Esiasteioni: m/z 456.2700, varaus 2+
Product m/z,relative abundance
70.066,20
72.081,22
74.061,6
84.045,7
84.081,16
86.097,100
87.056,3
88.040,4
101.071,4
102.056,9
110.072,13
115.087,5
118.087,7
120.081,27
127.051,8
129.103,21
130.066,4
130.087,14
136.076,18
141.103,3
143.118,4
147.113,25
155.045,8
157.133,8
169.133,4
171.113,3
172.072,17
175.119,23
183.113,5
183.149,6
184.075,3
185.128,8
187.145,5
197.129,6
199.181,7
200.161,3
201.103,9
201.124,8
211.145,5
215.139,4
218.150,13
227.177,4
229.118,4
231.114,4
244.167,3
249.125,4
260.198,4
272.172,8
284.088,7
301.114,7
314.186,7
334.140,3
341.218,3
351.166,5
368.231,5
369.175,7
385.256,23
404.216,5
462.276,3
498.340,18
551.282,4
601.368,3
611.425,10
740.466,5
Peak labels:
  70.066 P immonium
  84.045 E-H2O immonium
  86.097 L/I immonium
  87.056 N immonium
  102.056 E immonium
  155.045 b2-NH3
  172.072 b2
  175.119 y1
  284.088 b3-NH3
  301.114 b3
  368.231 y3-NH3
  385.256 y3
  498.340 y4
  611.425 y5
  740.466 y6
Suggested sequence: GNELLPLR (very high)
PTMs: none
Molecular formula: C40H70N12O12
Monoisotopic mass: 910.5236 Da
Precursor error: +2.0 ppm
Cleavages seen: 5 of 7
Protein: Amino acid transporter transmembrane domain-containing protein (slc-36.2, G4SQY7)
Residues: 11-18
Protein's organism: Caenorhabditis elegans
Measured neutral mass: 910.525 Da
Order taken from the database: G1-N2, P6-L7

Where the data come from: Species listed for the study: Caenorhabditis elegans and Homo sapiens. The sample was digested using trypsin. These are HCD spectra acquired on Q Exactive HF.